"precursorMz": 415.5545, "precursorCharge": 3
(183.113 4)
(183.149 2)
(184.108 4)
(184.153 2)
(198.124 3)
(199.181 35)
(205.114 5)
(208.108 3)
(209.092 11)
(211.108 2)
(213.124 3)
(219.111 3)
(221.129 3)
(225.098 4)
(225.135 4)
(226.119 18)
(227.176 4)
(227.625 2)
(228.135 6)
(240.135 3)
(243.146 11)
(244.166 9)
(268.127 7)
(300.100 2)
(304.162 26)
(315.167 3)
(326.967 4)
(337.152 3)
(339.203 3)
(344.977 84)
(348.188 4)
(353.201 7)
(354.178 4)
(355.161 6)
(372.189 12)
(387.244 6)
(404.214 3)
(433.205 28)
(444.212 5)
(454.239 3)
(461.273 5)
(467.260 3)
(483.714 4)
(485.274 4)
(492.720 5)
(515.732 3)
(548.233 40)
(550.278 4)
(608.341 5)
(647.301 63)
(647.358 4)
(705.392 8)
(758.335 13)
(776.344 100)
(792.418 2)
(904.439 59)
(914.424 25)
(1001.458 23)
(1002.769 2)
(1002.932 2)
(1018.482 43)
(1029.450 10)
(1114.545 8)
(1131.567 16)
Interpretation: IINKEVDEER, almost certain, 99%
Modified residues: none; Calculated monoisotopic mass: 1243.6408 Da; Error: +0.7 ppm; Bond coverage: 8 of 9; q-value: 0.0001; Organism: Saccharomyces cerevisiae; Neutral mass: 1243.642 Da; Order not shown by the fragments: E9-R10
Ions assigned: 304.16 is y2; 433.21 is y3; 548.23 is y4; 647.30 is y5; 776.34 is y6; 904.44 is y7; 1018.48 is y8; 1131.57 is y9; 227.18 is b2; 758.34 is y6-H2O; 444.21 is y7-NH3^2; 1001.46 is y8-NH3; 1114.55 is y9-NH3; 199.18 is a2; 228.14 is internal-IN; 243.15 is internal-NK; 354.18 is internal-NKE-H2O; 372.19 is internal-NKE; 485.27 is internal-INKE

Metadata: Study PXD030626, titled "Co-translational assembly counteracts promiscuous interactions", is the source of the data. Taxonomy: Saccharomyces cerevisiae. Sample conditions: material: affinity pull-down eluate. The enzyme used for digestion was trypsin. Acquisition instrument: Orbitrap Fusion Lumos. Peaks come from MaxQuant's processed lists, in which most multiply charged fragments are given as 1+.